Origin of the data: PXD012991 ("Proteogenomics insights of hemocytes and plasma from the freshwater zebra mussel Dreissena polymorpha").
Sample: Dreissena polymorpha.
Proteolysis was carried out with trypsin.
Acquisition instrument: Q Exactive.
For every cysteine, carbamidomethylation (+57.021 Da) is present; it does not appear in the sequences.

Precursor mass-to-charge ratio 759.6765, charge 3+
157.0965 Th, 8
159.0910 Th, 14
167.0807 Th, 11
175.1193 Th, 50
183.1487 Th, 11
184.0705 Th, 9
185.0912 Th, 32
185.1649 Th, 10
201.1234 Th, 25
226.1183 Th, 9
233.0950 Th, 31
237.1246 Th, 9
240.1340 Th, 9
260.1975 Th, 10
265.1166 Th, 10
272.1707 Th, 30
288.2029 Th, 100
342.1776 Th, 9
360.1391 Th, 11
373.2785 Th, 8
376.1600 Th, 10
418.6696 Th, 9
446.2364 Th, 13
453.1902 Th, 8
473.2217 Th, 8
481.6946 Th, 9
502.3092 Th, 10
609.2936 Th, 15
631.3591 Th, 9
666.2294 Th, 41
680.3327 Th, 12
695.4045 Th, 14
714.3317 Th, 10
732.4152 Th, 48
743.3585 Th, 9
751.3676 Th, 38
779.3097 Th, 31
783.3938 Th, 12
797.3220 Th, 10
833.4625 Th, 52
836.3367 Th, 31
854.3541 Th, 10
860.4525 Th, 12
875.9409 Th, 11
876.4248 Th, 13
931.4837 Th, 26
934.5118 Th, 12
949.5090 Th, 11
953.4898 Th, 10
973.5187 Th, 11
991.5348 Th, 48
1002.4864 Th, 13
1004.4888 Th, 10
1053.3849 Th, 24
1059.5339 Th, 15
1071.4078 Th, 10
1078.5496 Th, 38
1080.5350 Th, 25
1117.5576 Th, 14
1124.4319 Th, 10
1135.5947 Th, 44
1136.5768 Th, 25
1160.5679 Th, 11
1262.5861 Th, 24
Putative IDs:
#1 EMGNHDLGCGAGSGTTTEEILK (secure, 99%)
Mods: only the fixed ones | Molecular formula: C91H149N27O37S2 | Precursor error: +1.2 ppm | Protein's organism: Dreissena polymorpha
Fragment annotation:
833.4625	y7
732.4152	y6
991.5348	y9
1135.5947	y11
666.2294	b6-H2O
1078.5496	y10
233.0950	a2
836.3367	b8-H2O
779.3097	b7-H2O
1053.3849	b10-H2O
1117.5576	y11-H2O
934.5118	y8
360.1391	int(TEE)
973.5187	y9-H2O
260.1975	y2
1071.4078	b10
797.3220	b7
1124.4319	b11-H2O
854.3541	b8
631.3591	y5
418.6696	b8-H2O 2+
373.2785	y3
473.2217	int(TEEI)